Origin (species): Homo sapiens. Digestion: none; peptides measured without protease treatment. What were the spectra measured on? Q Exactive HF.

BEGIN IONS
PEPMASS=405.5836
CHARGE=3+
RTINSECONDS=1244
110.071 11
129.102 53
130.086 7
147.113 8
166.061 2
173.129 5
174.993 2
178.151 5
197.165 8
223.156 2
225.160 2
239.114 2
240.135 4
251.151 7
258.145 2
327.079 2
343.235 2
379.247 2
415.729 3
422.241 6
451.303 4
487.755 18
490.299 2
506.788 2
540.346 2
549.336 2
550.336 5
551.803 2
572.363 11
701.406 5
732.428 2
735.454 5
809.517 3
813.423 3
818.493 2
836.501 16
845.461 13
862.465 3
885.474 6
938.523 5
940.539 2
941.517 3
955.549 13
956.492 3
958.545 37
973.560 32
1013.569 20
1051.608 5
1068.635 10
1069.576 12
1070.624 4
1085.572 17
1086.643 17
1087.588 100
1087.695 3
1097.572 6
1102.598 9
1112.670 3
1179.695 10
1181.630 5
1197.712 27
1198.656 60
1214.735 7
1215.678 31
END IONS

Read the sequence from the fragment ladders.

With a charge of 3+, the precursor at m/z 405.5836 amounts to 1213.729 Da as a neutral molecule.

y series, C-terminal residue first, counted from water plus a proton (19.018):
y1 147.113: +128.095 = K
y3 422.241: +275.128 = a gap, perhaps F + Q, or K + M(+15.99)
y4 550.336: +128.095 = K
y6 735.454: +185.118 = a gap, perhaps G + K
y7 836.501: +101.047 = T
y8 973.560: +137.059 = H
y9 1086.643: +113.083 = L/I
Gap from the last y ion to MH+: 128.09 = K

We read the b series from the N-terminus, starting from a proton (1.007):
b 379.247: +378.240 = an unresolved gap
b 1068.635: +689.388 = an unresolved gap
Interval from the last b ion to the full peptide (MH+ less H2O): 128.09 = K

Combined: KLHT<185.118>K<275.128>K. These steps give only the mass of each gap. L stands for leucine or isoleucine, which have the same mass.

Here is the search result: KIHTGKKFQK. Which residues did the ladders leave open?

Gap 185.118 -> GK (185.116)
Gap 275.128 -> FQ (275.127)
The whole peptide comes to 1213.730 Da, against 1213.729 measured.

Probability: 99%
Peak identities: {"y1": 147.113, "y3": 422.241, "y4": 550.336, "y6": 735.454, "y7": 836.501, "y8": 973.560, "y9": 1086.643, "b3": 379.247, "b9": 1068.635, "y1-H2O": 129.102, "y1-NH3": 130.086, "y2-NH3": 258.145, "y7-H2O": 818.493, "y8-H2O": 955.549, "b2-NH3": 225.160, "b9-NH3": 1051.608, "parent": 1214.735, "immonium H": 110.071}